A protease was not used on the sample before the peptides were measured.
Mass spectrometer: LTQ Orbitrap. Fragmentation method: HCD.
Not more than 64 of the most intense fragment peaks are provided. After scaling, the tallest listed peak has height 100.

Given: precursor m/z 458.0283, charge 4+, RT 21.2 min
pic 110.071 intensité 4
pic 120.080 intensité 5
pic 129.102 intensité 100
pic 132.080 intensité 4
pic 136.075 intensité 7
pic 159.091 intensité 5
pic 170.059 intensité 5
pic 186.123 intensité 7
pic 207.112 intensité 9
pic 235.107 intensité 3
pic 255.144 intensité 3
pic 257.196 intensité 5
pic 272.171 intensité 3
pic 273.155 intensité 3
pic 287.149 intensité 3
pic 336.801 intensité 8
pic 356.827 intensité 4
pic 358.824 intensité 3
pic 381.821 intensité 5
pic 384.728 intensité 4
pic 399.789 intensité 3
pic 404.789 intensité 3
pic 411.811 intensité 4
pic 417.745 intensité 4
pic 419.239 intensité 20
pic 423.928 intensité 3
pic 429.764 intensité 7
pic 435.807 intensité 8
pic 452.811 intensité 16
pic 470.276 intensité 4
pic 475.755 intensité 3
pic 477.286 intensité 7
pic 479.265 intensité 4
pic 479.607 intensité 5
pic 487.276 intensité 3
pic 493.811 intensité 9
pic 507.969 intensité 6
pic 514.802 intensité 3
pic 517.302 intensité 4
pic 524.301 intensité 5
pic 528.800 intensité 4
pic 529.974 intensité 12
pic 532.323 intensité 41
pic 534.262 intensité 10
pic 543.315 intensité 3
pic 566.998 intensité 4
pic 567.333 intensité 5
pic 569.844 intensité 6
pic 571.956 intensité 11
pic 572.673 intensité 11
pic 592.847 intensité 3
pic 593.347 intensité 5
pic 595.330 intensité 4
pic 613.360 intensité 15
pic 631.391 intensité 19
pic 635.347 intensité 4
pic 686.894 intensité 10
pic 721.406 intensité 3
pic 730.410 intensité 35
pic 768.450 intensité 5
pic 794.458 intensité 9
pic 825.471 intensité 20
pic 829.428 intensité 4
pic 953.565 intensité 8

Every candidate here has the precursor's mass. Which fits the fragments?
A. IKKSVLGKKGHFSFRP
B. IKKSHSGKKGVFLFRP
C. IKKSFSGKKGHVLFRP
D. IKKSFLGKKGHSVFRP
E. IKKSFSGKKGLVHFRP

Option C, IKKSFSGKKGHVLFRP.

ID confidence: confident, 99%
Marked peaks:
272.171,y2
419.239,y3
532.323,y4
631.391,y5
768.450,y6
384.728,y6++
825.471,y7
953.565,y8
477.286,y8++
569.844,y10++
613.360,y11++
686.894,y12++
730.410,y13++
487.276,y13+++
794.458,y14++
529.974,y14+++
572.673,y15+++
255.144,y2-NH3
721.406,y13-H2O++
429.764,b8-H2O++
493.811,b9-H2O++
186.123,internal-GK
207.112,internal-SF-CO
235.107,internal-SF
257.196,internal-KK
273.155,internal-SGK
110.071,immonium H
120.080,immonium F